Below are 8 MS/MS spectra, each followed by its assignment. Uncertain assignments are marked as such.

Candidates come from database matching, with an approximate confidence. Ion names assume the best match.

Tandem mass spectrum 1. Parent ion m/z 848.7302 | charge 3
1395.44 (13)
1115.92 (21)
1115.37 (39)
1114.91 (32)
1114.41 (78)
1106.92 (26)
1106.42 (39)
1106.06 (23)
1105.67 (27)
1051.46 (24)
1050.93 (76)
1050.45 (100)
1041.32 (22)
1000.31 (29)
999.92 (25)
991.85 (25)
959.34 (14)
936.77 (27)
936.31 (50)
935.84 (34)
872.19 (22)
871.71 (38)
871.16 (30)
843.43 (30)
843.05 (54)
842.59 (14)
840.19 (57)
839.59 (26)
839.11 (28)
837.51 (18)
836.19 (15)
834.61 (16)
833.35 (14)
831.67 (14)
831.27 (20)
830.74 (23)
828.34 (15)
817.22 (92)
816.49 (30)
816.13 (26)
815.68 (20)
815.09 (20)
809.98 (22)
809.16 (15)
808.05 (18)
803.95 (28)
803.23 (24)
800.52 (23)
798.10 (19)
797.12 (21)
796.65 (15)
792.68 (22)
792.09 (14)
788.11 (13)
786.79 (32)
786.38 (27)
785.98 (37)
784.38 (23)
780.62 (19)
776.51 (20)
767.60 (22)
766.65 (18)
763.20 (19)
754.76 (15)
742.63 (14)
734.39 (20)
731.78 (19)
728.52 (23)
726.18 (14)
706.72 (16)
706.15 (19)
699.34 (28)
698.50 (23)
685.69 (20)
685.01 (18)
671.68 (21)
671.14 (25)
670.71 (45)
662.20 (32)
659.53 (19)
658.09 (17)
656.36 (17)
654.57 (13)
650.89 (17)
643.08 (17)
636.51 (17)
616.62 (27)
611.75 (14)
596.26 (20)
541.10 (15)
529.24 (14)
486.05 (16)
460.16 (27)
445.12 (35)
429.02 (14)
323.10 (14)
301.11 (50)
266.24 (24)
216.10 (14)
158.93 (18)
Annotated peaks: 784.38 = y7, 670.71 = y12^2+, 728.52 = y13^2+, 836.19 = y15^2+, 871.71 = y16^2+, 936.31 = y17^2+, 1000.31 = y18^2+, 1050.45 = y19^2+, 1114.41 = y20^2+, 445.12 = b4, 803.23 = b7, 830.74 = b15^2+, 656.36 = b6-H2O, 786.38 = b7-NH3 or y21^3+, 843.05 = prec-H2O^3+
Best match: TSKQTQEATNDQNRGTETHGQGR
Reliability: very likely, 90%
Modified residues: none | Chemical formula: C98H162N38O42 | Precursor mass error: -0.8 ppm | Explained intensity: 23% | Residues whose order the peaks leave open: T1-K3, T9-N10, Q12-G15, E17-R23

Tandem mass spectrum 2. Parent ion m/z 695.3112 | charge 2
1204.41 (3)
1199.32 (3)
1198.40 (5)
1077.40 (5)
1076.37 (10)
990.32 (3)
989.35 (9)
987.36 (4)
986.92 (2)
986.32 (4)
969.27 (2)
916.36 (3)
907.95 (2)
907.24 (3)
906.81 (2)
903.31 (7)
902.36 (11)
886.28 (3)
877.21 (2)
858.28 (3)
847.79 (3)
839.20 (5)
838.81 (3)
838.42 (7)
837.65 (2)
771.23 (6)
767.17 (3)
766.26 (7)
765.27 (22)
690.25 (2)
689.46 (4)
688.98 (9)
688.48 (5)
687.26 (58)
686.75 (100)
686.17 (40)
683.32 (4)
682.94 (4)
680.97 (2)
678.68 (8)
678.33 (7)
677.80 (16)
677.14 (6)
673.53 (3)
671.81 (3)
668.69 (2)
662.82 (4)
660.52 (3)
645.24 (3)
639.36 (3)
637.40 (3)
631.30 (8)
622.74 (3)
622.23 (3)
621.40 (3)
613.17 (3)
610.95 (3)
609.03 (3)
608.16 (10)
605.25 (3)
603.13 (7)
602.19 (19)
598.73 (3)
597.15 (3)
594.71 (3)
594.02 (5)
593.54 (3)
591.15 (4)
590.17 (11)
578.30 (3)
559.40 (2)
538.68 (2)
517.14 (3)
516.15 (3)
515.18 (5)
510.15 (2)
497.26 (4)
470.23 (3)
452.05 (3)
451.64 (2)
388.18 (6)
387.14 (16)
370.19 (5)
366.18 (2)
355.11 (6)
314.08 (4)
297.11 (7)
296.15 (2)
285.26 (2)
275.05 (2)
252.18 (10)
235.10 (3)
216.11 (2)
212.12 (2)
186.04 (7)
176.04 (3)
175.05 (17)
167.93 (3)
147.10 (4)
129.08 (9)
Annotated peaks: 175.05 = y1, 387.14 = y3, 515.18 = y4, 602.19 = y5, 765.27 = y6, 902.36 = y7, 989.35 = y8, 1076.37 = y9, 1204.41 = y10, 186.04 = b2, 314.08 = b3, 167.93 = b2-H2O, 296.15 = b3-H2O, 297.11 = b3-NH3, 470.23 = b5-H2O, 608.16 = b6-NH3, 771.23 = b7-NH3, 858.28 = b8-NH3, 986.32 = b9-NH3, 1198.40 = b11-NH3, 686.17 = prec-H2O^2+, 687.26 = prec-NH3^2+, 388.18 = y3 M+1, 603.13 = y5 M+1, 609.03 = b6-NH3 M+1, 766.26 = y6 M+1, 903.31 = y7 M+1, 990.32 = y8 M+1, 1077.40 = y9 M+1, 1199.32 = b11-NH3 M+1
Best match: QGQSSHYSQPDR
Reliability: near certain, 99%
Modified residues: none | Chemical formula: C56H84N20O22 | Precursor mass error: +0.7 ppm | Explained intensity: 45% | Residues whose order the peaks leave open: Q1-G2, P10-D11

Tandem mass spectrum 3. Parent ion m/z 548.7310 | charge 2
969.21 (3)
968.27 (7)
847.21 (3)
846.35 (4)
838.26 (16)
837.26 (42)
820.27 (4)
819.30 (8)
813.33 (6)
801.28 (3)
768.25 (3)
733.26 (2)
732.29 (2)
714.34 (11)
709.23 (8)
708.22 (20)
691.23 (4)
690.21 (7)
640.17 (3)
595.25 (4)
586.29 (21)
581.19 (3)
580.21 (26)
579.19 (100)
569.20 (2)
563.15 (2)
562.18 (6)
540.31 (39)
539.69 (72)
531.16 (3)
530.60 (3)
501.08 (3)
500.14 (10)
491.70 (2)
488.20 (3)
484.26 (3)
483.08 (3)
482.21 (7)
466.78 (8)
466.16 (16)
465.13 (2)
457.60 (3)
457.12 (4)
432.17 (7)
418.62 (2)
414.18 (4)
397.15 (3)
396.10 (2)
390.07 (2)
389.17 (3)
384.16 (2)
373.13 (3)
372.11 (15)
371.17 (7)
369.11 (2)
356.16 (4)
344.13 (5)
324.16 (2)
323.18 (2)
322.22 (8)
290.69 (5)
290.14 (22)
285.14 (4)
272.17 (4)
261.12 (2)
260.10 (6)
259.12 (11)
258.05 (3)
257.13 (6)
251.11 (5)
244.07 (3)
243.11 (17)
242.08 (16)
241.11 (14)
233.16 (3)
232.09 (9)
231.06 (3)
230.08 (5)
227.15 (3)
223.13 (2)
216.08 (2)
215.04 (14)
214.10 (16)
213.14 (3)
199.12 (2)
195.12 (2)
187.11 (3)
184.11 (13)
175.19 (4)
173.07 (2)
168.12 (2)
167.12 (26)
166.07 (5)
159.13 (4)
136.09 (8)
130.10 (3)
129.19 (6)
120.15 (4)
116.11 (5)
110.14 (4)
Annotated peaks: 166.07 = y1, 322.22 = y2, 482.21 = y3, 579.19 = y4, 290.14 = y4^2+, 708.22 = y5, 837.26 = y6, 968.27 = y7, 389.17 = b3, 466.16 = b7^2+, 465.13 = y3-NH3, 562.18 = y4-NH3, 690.21 = y5-H2O, 819.30 = y6-H2O, 242.08 = b2-H2O, 243.11 = b2-NH3, 371.17 = b3-H2O, 372.11 = b3-NH3, 500.14 = b4-H2O, 232.09 = a2, 539.69 = prec-H2O^2+, 120.15 = imm. F, 373.13 = b3-NH3 M+1, 563.15 = y4-NH3 M+1, 580.21 = y4 M+1, 709.23 = y5 M+1, 838.26 = y6 M+1, 969.21 = y7 M+1
Best match: QMEEPC[Carbamidomethyl]RF
Reliability: near certain, 99%
Modified residues: carbamidomethylation on C6 | Chemical formula: C45H69N13O15S2 | Precursor mass error: -0.3 ppm | Explained intensity: 55% | Residues whose order the peaks leave open: none

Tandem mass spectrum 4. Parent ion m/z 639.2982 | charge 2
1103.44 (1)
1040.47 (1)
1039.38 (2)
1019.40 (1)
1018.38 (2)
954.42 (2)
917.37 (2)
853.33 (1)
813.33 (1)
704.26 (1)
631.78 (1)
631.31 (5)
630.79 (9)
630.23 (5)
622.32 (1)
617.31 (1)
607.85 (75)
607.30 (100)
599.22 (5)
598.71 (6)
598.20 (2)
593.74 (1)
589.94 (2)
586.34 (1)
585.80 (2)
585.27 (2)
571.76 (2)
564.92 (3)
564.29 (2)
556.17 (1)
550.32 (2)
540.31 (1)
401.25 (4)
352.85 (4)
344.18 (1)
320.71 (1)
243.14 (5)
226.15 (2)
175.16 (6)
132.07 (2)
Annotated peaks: 175.16 = y1, 401.25 = y3, 352.85 = y5^2+, 243.14 = b2, 1018.38 = y8-NH3, 630.23 = prec-H2O^2+, 1019.40 = y8-NH3 M+1
Best match: NQTTEM[Oxidation]RPER
Reliability: very likely, 90%
Modified residues: oxidation on M6 | Chemical formula: C49H84N18O20S | Precursor mass error: -0.9 ppm | Explained intensity: 10% | Residues whose order the peaks leave open: N1-Q2, T3-E5, M6-R7, P8-E9

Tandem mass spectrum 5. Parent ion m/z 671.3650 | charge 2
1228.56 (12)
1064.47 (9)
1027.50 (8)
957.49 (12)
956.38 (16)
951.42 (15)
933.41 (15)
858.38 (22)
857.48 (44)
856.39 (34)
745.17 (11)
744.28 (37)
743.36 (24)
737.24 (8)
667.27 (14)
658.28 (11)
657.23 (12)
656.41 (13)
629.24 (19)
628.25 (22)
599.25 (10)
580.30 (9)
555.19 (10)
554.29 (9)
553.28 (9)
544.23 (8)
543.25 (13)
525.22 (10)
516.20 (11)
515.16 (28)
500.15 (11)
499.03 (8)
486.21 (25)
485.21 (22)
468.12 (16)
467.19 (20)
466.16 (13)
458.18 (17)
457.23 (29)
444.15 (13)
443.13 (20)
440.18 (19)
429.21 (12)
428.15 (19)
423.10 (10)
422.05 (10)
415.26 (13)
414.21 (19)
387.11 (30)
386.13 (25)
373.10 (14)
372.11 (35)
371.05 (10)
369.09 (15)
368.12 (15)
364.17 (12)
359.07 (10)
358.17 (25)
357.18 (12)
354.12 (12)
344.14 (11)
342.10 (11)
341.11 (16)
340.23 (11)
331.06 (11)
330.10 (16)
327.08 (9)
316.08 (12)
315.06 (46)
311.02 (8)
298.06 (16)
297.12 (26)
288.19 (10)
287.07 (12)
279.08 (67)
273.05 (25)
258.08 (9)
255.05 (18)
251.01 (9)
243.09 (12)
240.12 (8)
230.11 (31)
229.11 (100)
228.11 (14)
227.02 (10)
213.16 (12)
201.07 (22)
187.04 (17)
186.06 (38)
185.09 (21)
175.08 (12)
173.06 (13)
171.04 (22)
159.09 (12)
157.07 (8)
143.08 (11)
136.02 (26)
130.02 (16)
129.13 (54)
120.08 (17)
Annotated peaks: none
Best match: unidentified

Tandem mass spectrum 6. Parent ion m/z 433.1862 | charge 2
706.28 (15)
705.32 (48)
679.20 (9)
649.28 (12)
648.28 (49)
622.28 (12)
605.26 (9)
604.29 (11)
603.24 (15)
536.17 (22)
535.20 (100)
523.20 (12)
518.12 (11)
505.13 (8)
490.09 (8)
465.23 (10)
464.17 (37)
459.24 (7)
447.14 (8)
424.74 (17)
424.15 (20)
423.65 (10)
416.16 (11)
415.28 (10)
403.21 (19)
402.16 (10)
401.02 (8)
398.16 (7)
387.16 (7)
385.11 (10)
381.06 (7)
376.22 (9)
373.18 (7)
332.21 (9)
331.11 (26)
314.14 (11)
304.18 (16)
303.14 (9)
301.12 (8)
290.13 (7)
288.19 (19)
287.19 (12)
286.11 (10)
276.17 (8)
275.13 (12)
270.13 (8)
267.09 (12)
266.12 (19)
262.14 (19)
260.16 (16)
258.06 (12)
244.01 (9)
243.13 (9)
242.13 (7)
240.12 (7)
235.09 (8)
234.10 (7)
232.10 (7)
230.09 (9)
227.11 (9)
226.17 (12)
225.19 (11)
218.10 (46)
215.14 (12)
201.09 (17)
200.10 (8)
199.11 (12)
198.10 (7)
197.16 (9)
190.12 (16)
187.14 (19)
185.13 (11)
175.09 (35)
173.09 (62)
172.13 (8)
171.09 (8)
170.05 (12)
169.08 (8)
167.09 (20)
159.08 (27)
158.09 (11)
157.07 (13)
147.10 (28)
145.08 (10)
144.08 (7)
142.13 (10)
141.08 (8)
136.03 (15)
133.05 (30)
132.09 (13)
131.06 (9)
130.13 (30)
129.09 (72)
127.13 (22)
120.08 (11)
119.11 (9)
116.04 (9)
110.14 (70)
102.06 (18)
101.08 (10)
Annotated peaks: 175.09 = y1, 304.18 = y2, 464.17 = y3, 535.20 = y4, 648.28 = y5, 705.32 = y6, 218.10 = b2, 331.11 = b3, 402.16 = b4, 157.07 = y1-H2O, 286.11 = y2-H2O, 447.14 = y3-NH3, 133.05 = a1, 190.12 = a2, 303.14 = a3, 424.15 = prec-H2O^2+, 465.23 = y3 M+1, 536.17 = y4 M+1, 649.28 = y5 M+1, 706.28 = y6 M+1
Best match: C[Carbamidomethyl]GLAC[Carbamidomethyl]ER
Reliability: near certain, 98%
Modified residues: carbamidomethylation on C1 and carbamidomethylation on C5 | Chemical formula: C32H56N12O12S2 | Precursor mass error: -0.4 ppm | Explained intensity: 33% | Residues whose order the peaks leave open: none

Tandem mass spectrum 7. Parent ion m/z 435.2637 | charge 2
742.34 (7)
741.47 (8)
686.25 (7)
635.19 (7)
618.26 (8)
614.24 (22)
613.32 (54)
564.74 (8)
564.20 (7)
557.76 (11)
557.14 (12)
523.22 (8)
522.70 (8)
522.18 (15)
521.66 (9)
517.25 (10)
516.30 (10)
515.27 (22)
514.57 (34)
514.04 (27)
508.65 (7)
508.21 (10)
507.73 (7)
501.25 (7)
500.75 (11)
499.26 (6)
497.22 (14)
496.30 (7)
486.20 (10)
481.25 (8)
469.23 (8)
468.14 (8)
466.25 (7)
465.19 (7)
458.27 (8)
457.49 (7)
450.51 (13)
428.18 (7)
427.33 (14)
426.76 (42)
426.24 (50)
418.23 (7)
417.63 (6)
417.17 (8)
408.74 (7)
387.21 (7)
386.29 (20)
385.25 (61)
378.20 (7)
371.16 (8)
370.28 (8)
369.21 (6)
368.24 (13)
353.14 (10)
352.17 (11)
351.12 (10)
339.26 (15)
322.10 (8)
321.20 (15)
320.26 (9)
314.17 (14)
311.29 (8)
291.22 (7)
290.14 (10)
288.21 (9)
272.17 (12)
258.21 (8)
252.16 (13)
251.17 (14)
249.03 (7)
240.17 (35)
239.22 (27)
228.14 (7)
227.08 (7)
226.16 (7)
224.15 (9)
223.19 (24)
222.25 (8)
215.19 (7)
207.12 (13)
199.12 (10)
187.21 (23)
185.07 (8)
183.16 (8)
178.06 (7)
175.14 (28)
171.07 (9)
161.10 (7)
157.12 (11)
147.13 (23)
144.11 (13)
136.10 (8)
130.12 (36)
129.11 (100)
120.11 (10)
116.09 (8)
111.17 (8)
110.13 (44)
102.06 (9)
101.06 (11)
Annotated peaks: 175.14 = y1, 288.21 = y2, 385.25 = y3, 613.32 = y5, 741.47 = y6, 157.12 = y1-H2O, 368.24 = y3-NH3, 496.30 = y4-H2O, 497.22 = y4-NH3, 239.22 = b2-H2O, 240.17 = b2-NH3, 101.06 = a1, 426.24 = prec-H2O^2+, 386.29 = y3 M+1, 614.24 = y5 M+1
Best match: QKVEPLR
Reliability: very likely, 95%
Modified residues: none | Chemical formula: C38H68N12O11 | Precursor mass error: -0.2 ppm | Explained intensity: 26% | Residues whose order the peaks leave open: V3-E4

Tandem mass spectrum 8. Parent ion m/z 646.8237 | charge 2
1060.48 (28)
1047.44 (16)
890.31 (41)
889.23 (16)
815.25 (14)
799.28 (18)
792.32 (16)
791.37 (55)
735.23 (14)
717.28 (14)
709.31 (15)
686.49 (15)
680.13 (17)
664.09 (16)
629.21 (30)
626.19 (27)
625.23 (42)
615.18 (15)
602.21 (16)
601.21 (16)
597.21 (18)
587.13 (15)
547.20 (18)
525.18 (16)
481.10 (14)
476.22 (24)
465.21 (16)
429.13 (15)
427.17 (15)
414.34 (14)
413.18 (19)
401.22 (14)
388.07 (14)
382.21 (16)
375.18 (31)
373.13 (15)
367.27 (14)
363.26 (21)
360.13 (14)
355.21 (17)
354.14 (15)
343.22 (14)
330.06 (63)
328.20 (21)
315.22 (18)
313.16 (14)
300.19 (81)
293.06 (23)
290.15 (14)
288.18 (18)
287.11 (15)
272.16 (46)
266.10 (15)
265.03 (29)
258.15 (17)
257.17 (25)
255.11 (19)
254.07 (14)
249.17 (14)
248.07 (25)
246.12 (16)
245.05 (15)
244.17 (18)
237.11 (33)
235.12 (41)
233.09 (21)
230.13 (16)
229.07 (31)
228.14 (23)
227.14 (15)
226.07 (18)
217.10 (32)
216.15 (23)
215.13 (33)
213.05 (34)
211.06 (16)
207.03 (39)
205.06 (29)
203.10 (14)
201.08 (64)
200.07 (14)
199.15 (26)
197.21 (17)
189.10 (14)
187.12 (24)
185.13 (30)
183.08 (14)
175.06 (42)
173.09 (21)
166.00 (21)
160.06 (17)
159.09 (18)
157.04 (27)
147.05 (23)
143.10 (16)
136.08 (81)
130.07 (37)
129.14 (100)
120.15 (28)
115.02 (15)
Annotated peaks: 147.05 = y1, 248.07 = y2, 363.26 = y3, 476.22 = y4, 547.20 = y5, 791.37 = y7, 890.31 = y8, 1060.48 = y10, 233.09 = b2, 290.15 = b3, 129.14 = y1-H2O, 215.13 = b2-H2O, 272.16 = b3-H2O, 799.28 = b8-H2O, 205.06 = a2, 375.18 = a4, 792.32 = y7 M+1
Best match: MTGLVDEAIDTK
Reliability: near certain, 99%
Modified residues: none | Chemical formula: C54H93N13O21S | Precursor mass error: -0.1 ppm | Explained intensity: 23% | Residues whose order the peaks leave open: M1-T2, D6-E7

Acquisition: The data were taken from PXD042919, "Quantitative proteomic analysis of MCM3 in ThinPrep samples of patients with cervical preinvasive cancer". Taxon: Homo sapiens. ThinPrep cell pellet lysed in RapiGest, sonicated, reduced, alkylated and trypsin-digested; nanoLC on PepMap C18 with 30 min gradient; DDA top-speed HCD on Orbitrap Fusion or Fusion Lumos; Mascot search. Digestion was done with trypsin. Fragment m/z values are accurate only to about 0.5.